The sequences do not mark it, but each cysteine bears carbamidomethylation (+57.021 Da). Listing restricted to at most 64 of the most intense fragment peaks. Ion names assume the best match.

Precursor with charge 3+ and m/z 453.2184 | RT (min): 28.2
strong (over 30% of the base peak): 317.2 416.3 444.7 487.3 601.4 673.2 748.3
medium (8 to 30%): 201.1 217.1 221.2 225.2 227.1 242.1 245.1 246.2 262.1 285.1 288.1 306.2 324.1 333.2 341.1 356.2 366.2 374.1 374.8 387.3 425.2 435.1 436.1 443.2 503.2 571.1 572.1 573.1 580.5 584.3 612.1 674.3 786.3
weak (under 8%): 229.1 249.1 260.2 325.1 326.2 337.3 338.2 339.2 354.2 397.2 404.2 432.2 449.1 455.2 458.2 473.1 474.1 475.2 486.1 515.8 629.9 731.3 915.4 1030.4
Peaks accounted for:
y(3) +HMR	443.2
y(5) +TE	673.2
y(5)++	337.3
y(5)+++	225.2
y(8) +DEI	1030.4
y(8)++	515.8
y(9)++ +E	580.5
y(9)+++	387.3
y(10)++ +V	629.9
y(2)-H2O	288.1
y(9)-H2O++	571.1
b(4)-H2O or y(3)-H2O	425.2
y(4) or b(5)	572.1
y(6) or b(7)	786.3
y(5) 13C	674.3
Ranking: {"VVEDEITEHMR": 0.90}
Mods: none
Formula: C56H92N16O21S
Precursor mass error: -0.7 ppm
Explained intensity: 20%
Protein: Threonylcarbamoyladenosine tRNA methylthiotransferase MtaB (mtaB, P54462)
Taxon: Bacillus subtilis
Observed mass: 1356.633 Da
Stretches of unproven order: D4-I6, T7-E8, H9-R11

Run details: Organism of origin: Bacillus subtilis subsp. subtilis NCIB 3610 = ATCC 6051 = DSM 10. Sample conditions: strain: NCIB 3610; material: pellicle biofilm cells; time: 32 h. The digestion used trypsin. The spectra were recorded with HCD fragmentation. Fragment tolerance: 0.5 m/z.